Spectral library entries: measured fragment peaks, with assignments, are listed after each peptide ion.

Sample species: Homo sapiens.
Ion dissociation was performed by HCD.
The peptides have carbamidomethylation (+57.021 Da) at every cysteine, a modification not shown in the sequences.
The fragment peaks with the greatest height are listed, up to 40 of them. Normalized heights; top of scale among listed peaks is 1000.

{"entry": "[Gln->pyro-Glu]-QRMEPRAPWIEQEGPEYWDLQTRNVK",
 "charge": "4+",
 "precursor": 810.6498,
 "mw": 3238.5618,
 "mass": [136.076, 159.092, 959.451, 846.402, 973.544, 528.224, 818.394, 858.516, 689.341, 129.103, 817.892, 945.454, 745.432, 130.065, 1159.624, 753.370, 617.376, 624.820, 227.103, 1191.537, 130.087, 147.113, 1040.982, 803.896, 120.081, 101.071, 110.072, 1026.985, 102.055, 268.141, 956.520, 1023.168, 284.124, 568.277, 155.082, 835.390, 500.227, 1118.522, 739.368, 429.762],
 "rel": [1000, 944, 847, 792, 525, 465, 441, 432, 431, 423, 372, 363, 333, 325, 318, 284, 254, 245, 227, 215, 206, 195, 193, 187, 164, 163, 159, 157, 156, 147, 138, 128, 127, 124, 123, 123, 121, 103, 103, 102],
 "annotation": ["immonium Y", "immonium W", "b_16(2+)", "b_14(2+)", "y_8", "b_4", "b_13(2+) 13C", "y_7", "b_11(2+)", "y_1-H2O", "b_13(2+)", "", "y_6", "", "y_9", "b_12(2+)", "y_5", "b_10(2+)", "EP internal", "b_19(2+)", "y_1-NH3", "y_1", "b_17(2+)", "", "", "immonium Q", "", "", "immonium E", "b_2", "y_8-NH3", "", "EGP internal", "b_9(2+)", "GP internal", "b_7-NH3", "a_4", "b_9-NH3", "", "y_7(2+)"]}
P(correct): 99%